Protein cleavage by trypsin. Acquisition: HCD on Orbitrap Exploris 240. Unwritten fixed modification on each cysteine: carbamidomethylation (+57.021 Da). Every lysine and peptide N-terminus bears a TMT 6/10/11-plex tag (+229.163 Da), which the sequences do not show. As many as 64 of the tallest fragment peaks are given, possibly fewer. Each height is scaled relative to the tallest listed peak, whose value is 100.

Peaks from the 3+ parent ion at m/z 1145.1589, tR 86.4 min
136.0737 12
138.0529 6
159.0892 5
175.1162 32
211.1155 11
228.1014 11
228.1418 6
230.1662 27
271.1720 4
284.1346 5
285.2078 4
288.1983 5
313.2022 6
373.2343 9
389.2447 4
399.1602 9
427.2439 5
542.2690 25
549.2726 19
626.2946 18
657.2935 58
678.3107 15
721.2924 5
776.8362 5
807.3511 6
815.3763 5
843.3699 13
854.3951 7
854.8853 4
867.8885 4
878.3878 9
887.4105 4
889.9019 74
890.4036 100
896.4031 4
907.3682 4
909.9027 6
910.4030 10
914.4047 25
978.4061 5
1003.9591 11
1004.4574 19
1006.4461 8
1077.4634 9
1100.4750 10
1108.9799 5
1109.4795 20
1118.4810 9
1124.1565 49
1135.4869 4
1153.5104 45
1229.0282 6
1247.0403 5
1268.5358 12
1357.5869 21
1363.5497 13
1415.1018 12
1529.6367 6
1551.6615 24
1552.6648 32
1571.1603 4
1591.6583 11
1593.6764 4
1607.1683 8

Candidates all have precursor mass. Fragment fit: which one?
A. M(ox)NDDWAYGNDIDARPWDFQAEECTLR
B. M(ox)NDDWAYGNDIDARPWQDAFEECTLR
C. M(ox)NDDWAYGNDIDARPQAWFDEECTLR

A, M(ox)NDDWAYGNDIDARPWDFQAEECTLR. Matched b and y ion counts: 16 for A, 14 for B and 13 for C.

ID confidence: firm
Annotation:
| m/z | ion |
|---|---|
| 890.4036 | y14(2+) 13C |
| 889.9019 | y14(2+) |
| 657.2935 | b4-CH4SO |
| 1153.5104 | y9 |
| 1552.6648 | y12 13C |
| 175.1162 | y1 |
| 230.1662 | whole tag |
| 542.2690 | b3-CH4SO |
| 914.4047 | b6-CH4SO |
| 1551.6615 | y12 |
| 1109.4795 | y18-H2O(2+) |
| 549.2726 | y4 |
| 1004.4574 | y16(2+) 13C |
| 678.3107 | y5 |
| 843.3699 | b5-CH4SO |
| 1363.5497 | b10-CH4SO |
| 136.0737 | imm Y |
| 1268.5358 | y10 |
| 1591.6583 | b12-CH4SO |
| 1003.9591 | y16(2+) |
| 1077.4634 | b7-CH4SO |
| 399.1602 | int PWD |
| 878.3878 | y7 |
| 1118.4810 | y18(2+) |
| 1006.4461 | y8 |
| 807.3511 | y6 |
| 427.2439 | b2-CH4SO |
| 721.2924 | b4 |
| 288.1983 | y2 |
| 159.0892 | imm W |
| 978.4061 | b6 |
| 389.2447 | y3 |
| 907.3682 | b5 |
| 271.1720 | y2-NH3 |